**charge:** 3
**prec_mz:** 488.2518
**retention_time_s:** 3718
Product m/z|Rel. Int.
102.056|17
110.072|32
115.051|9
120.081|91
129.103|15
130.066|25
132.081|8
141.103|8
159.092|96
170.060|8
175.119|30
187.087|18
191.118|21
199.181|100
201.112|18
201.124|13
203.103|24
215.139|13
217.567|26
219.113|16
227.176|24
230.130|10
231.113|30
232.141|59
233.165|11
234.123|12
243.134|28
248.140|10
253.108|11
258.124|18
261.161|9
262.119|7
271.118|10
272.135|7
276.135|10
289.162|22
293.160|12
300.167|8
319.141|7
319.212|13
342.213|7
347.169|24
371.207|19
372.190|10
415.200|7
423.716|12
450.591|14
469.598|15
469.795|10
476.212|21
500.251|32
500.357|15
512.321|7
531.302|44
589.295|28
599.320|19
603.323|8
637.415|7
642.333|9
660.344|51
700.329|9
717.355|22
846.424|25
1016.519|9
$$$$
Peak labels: 175.12 [y1], 289.16 [y2], 531.30 [y3], 660.34 [y4], 846.42 [y5], 423.72 [y5^2], 276.14 [b2], 272.14 [y2-NH3], 642.33 [y4-H2O], 415.20 [y5-NH3^2], 258.12 [b2-H2O], 371.21 [b3-H2O], 372.19 [b3-NH3], 500.25 [b4-H2O], 599.32 [b5-H2O], 248.14 [a2], 102.06 [imm. E], 120.08 [imm. F], 159.09 [imm. W]
Peptide: QFLEVWEK[GG]NR
Estimated confidence: 99%
Alternatives: none
Modified residues: a diglycine remnant of ubiquitin on K8 | Molecular formula: C66H99N19O19 | Error: -2.0 ppm | Intensity explained: 40% | Source protein: Acylamino-acid-releasing enzyme (APEH, P13798) | Location: 119-128

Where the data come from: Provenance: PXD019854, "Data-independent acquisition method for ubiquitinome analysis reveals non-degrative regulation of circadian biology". In terms of species, the sample is from Homo sapiens. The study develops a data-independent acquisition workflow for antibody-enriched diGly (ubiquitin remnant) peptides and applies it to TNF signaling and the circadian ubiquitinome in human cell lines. The sample: strain: U2OS; material: cells; treatment: MG132 (proteasome inhibitor); dose: 10 µM; time: 4 h; medium: DMEM with 10% fetal bovine serum; extract: diGly (K-ε-GG) antibody enrichment; fraction: pool P2. Protein cleavage by trypsin. Instrument and fragmentation method: Q Exactive, HCD.